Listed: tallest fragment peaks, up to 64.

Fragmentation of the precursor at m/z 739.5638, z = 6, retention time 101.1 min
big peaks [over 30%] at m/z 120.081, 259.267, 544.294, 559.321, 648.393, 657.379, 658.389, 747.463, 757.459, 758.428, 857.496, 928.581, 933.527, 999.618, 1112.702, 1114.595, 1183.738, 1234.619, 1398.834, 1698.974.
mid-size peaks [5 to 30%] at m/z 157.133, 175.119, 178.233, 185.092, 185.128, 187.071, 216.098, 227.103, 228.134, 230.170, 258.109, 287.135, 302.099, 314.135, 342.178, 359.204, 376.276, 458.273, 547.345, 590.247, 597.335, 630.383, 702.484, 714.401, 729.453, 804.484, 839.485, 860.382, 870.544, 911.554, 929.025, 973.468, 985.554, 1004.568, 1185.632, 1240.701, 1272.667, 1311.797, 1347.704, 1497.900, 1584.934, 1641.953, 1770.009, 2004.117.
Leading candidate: [TMT6plex]-GQELTVQEASPESFEGVNIALFSAGGSVSQALAPEAVK[TMT6plex]R
Confidence: almost certain, 99%
Runners-up: nothing close
Mods: a TMT 6/10/11-plex tag on the N-terminus and a TMT 6/10/11-plex tag on K38
Elemental formula: C189[13C]8H317N49[15N]2O64
Mass error: +1.4 ppm
Bond coverage: 23 of 38
Source protein: Aspartate-semialdehyde dehydrogenase (asd, Q04797)
Organism: Bacillus subtilis
Neutral mass: 4431.339 Da
Residues the ladder does not order: G1-E3, P11-L21, P34-E35, A36-K38
Peak labels: 120.08 is Imm-F | 157.13 is internal IA-CO | 175.12 is y(1) | 185.09 is internal SP | 185.13 is internal IA | 187.07 is internal EG | 216.10 is internal SQ | 227.10 is internal PE | 228.13 is internal VQ | 230.17 is tag ion | 258.11 is internal QE | 287.14 is internal SQA | 314.14 is internal SPE | 544.29 is b(3) | 590.25 is internal PESFE | 657.38 is b(4) | 702.48 is y(4) | 758.43 is b(5) | 839.49 is b(6)-H2O | 857.50 is b(6) | 911.55 is y(6)-NH3 | 928.58 is y(6) | 929.03 is y(17)++ | 985.55 is b(7) | 999.62 is y(7) | 1112.70 is y(8) | 1114.60 is b(8) | 1183.74 is y(9) | 1185.63 is b(9) | 1272.67 is b(10) | 1311.80 is y(10) | 1398.83 is y(11) | 1497.90 is y(12) | 1584.93 is y(13) | 1641.95 is y(14) | 1698.97 is y(15) | 1770.01 is y(16) | 2004.12 is y(18)
Probably mixed in: [TMT6plex]-LGFTVGEADDLLVVTVPSR/3 at m/z 739.75, with 359.20 is y(3) | 458.27 is y(4) | 547.35 is b(3) | 559.32 is y(5) | 648.39 is b(4) | 658.39 is y(6) | 747.46 is b(5) | 757.46 is y(7) | 804.48 is b(6) | 870.54 is y(8) | 933.53 is b(7) | 1004.57 is b(8) | 1234.62 is b(10) | 1347.70 is b(11)

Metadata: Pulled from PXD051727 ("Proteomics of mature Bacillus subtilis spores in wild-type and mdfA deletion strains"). The analysed material came from Bacillus subtilis PY79. Sample details: strain: PY79; material: mature spores; extract: high pH reversed-phase peptide fraction; fraction: 5. Proteins were proteolysed with trypsin. Instrument = Orbitrap Fusion.